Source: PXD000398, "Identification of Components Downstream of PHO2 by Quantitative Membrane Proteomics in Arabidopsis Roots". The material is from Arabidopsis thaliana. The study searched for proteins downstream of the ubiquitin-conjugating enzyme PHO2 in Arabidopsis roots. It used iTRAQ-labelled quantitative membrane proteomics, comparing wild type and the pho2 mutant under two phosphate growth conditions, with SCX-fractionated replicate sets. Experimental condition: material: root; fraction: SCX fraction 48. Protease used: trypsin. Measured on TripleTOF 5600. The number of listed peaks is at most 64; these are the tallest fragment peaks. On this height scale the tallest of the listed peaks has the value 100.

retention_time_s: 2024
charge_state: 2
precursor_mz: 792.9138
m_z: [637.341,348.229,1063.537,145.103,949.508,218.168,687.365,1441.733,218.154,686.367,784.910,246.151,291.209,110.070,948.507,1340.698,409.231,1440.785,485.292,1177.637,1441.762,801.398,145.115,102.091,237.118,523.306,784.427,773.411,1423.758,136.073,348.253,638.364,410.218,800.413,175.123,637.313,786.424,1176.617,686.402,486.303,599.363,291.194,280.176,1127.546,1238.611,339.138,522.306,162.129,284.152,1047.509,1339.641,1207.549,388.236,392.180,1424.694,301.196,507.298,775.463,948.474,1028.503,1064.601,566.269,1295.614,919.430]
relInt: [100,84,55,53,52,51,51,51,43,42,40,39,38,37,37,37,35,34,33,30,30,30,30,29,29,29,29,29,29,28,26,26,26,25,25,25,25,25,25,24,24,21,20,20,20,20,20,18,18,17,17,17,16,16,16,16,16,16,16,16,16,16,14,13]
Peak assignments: 485.29 [y(3) +HGK[iTRAQ4plex]]; 686.37 [y(5) +SN]; 948.51 [y(7) +YV]; 1063.54 [y(8) +D]; 1176.62 [y(9) +L]; 522.31 [b(3) +[iTRAQ4plex]-TYL]; 637.34 [b(4) +D]; 110.07 [Imm-H]; 136.07 [Imm-Y]
Hits: {"[iTRAQ4plex]-TYLDYVSNHGK[iTRAQ4plex]": "98%"}
Mods: an iTRAQ 4-plex tag on the N-terminus and an iTRAQ 4-plex tag on K11
Formula: C66[13C]6H109N17[15N]2O21
Theoretical neutral mass: 1583.8187 Da
Error: -3.6 ppm
Backbone bonds with an ion: 5 of 10
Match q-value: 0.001
Precursor neutral mass: 1583.813 Da
Order taken from the database: T1-Y2, Y5-V6, S7-N8, H9-K11